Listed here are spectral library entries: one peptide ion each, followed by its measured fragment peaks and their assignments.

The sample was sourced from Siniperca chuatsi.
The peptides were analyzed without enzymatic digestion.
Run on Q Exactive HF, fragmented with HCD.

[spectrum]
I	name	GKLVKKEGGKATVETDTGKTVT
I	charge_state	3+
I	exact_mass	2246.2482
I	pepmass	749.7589
m/e  Relative intensity  annotation
100.185  78
107.967  93
113.101  127
120.066  105  y(1)
127.039  79
129.102  999
138.055  115
145.049  202
163.060  78
173.129  235
185.042  106
186.124  478  b(2)
191.596  77
201.123  313  y(2)-H2O
216.166  100
216.188  231
219.134  105  y(2)
228.169  78
281.197  164  b(3)-H2O
299.209  153  b(3)
302.822  116
321.651  87
325.111  76
370.279  82  a(4)
378.845  80
398.276  276  b(4)
487.292  86  y(5)-H2O
513.327  169  b(10)²⁺
548.845  114  b(11)²⁺
575.985  80
606.332  102
634.909  96
648.905  233  b(13)²⁺
649.398  186
650.687  103
656.370  168
671.044  130
671.203  101
671.372  279
677.046  351
700.730  192
701.073  100
703.372  94  y(7)-H2O
704.065  142
704.404  258
704.730  234
710.067  194
713.420  179  b(14)²⁺
715.343  89
743.729  125
744.085  111  precursor-NH3³⁺
744.404  139
821.458  245  b(16)²⁺
822.431  179  y(8)
866.482  88
891.493  91  b(18)-H2O²⁺
900.491  270  b(18)²⁺
909.003  126
925.475  106
926.022  103
964.533  125  b(19)²⁺
965.042  210  b(19)²⁺ 13C
976.026  112
995.294  88
Certainty: secure